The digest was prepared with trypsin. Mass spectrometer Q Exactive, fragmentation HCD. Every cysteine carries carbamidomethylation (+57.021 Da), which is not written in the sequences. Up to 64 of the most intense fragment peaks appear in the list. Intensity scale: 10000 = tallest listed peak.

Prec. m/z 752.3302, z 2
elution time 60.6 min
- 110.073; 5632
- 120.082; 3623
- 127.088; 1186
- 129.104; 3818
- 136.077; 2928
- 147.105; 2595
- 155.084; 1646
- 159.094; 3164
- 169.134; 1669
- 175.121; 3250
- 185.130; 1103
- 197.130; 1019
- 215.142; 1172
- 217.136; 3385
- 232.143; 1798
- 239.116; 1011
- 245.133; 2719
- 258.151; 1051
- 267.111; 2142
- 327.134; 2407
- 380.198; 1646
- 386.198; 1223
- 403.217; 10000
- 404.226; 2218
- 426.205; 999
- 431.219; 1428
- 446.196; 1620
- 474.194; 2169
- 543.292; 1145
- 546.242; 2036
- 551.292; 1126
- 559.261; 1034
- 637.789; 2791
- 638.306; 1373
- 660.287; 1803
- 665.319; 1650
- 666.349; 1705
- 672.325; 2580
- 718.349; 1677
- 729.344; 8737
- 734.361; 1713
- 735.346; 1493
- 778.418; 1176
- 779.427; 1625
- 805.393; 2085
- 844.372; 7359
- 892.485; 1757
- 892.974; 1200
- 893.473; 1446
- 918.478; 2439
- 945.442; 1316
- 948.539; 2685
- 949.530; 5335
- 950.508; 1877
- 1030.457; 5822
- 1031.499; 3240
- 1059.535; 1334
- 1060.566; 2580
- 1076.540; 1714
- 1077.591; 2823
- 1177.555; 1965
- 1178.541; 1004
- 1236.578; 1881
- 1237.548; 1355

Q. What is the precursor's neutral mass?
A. Taking the proton mass 1.00728 off the m/z and then multiplying by 2 gives 1502.646 Da.

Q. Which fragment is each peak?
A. y1 = 175.121 | y3 = 403.217 | y6 = 672.325 | y7 = 729.344 | y8 = 844.372 | y9 = 1030.457 | y11^2 = 637.789 | b4 = 327.134 | b6 = 660.287 | int(DPFW) = 546.242 | imm(F) = 120.082 | imm(W) = 159.094

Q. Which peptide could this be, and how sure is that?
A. GGDPFWDGPGDPMR
Reliability: 0.99
Other contenders: none close

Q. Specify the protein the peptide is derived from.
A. Serine/threonine-protein phosphatase 1 regulatory subunit 10 (PPP1R10, Q96QC0), residues 675 to 688.

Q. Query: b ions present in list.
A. b4 and b6.